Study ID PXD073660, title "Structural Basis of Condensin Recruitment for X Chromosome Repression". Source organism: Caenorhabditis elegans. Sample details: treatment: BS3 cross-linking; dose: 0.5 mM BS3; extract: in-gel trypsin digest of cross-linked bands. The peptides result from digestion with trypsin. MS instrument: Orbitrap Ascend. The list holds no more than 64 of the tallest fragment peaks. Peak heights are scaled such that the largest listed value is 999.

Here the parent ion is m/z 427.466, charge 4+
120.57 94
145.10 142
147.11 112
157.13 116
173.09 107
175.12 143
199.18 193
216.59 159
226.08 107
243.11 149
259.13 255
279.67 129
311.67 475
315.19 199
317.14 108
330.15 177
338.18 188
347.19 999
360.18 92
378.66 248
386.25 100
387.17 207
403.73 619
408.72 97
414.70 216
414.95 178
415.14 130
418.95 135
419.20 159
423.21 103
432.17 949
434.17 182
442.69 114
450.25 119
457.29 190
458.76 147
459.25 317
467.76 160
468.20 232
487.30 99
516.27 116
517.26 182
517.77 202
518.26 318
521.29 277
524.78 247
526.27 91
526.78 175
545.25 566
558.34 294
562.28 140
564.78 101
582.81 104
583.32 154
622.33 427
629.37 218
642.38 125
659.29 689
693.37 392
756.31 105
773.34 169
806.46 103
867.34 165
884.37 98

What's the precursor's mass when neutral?
The value is 1705.835 Da, the product of (m/z − 1.00728) and 4.

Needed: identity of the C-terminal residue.
The residue is lysine (K).

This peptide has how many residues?
A total of 14 residues.

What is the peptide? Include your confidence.
C[+57.0215]RDLNNQLATAM[+15.9949]RK (99%)

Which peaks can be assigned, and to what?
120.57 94 ?
145.10 142 int(AT-CO)
147.11 112 y1
157.13 116 ?
173.09 107 int(AT)
175.12 143 ?
199.18 193 ?
216.59 159 b3^2+
226.08 107 ?
243.11 149 int(NQ)
259.13 255 ?
279.67 129 y5-CH4SO^2+
311.67 475 y5^2+
315.19 199 y6-CH4SO^2+
317.14 108 b2
330.15 177 b5^2+
338.18 188 y6-H2O^2+
347.19 999 y6^2+
360.18 92 ?
378.66 248 b6-NH3^2+
386.25 100 y3-CH4SO
387.17 207 b6^2+
403.73 619 y7^2+
408.72 97 ?
414.70 216 ?
414.95 178 ?
415.14 130 b3-NH3
418.95 135 ?
419.20 159 ?
423.21 103 precursor-NH3^4+
432.17 949 b3
434.17 182 ?
442.69 114 b7-NH3^2+
450.25 119 y3
457.29 190 y4-CH4SO
458.76 147 y8-H2O^2+
459.25 317 y8-NH3^2+
467.76 160 y8^2+
468.20 232 ?
487.30 99 ?
516.27 116 ?
517.26 182 a4
517.77 202 ?
518.26 318 ?
521.29 277 y4
524.78 247 y9^2+
526.27 91 ?
526.78 175 ?
545.25 566 b4
558.34 294 y5-CH4SO
562.28 140 ?
564.78 101 ?
582.81 104 ?
583.32 154 ?
622.33 427 y5
629.37 218 y6-CH4SO
642.38 125 ?
659.29 689 b5
693.37 392 y6
756.31 105 b6-NH3
773.34 169 b6
806.46 103 y7
867.34 165 ?
884.37 98 b7-NH3

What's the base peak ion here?
m/z 347.19, ion y6^2+, the last 6 residues (ATAMRK), charge 2+.

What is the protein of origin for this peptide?
Mitotic chromosome and X-chromosome-associated protein mix-1 (mix-1, Q09591), residues 727 to 740.

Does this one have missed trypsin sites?
Total missed: 2 (after R2 and R13).

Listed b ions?
b2, b3, b4, b5 and b6.